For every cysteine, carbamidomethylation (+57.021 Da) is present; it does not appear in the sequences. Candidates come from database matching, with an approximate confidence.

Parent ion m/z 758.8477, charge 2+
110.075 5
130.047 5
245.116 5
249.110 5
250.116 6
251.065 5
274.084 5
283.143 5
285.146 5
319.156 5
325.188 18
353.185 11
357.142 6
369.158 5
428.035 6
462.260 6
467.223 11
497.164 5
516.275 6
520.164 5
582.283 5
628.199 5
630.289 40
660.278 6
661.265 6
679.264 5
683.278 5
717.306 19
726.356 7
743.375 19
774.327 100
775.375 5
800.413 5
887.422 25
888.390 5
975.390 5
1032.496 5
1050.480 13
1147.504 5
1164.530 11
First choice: (pyro)-QAGINYIGGPEDGDK
Estimated probability: 50%
Also possible: (pyro)-QAGINYLGGPEDGDK, probability 50%
Mass alone cannot separate the I and L versions.
Measured neutral mass: 1515.681 Da
Labelled peaks (top candidate): 245.116 y2-NH3, 319.156 y3, 325.188 a4, 353.185 b4, 467.223 b5, 630.289 b6, 660.278 y6, 717.306 y7, 726.356 b7-NH3, 743.375 b7, 774.327 y8, 887.422 y9, 1050.480 y10, 1147.504 y11-NH3, 1164.530 y11

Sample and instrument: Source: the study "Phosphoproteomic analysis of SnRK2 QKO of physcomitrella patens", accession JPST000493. Sample details: organism: Physcomitrella patens. Cleavage enzyme: trypsin. Instrument = TripleTOF 5600.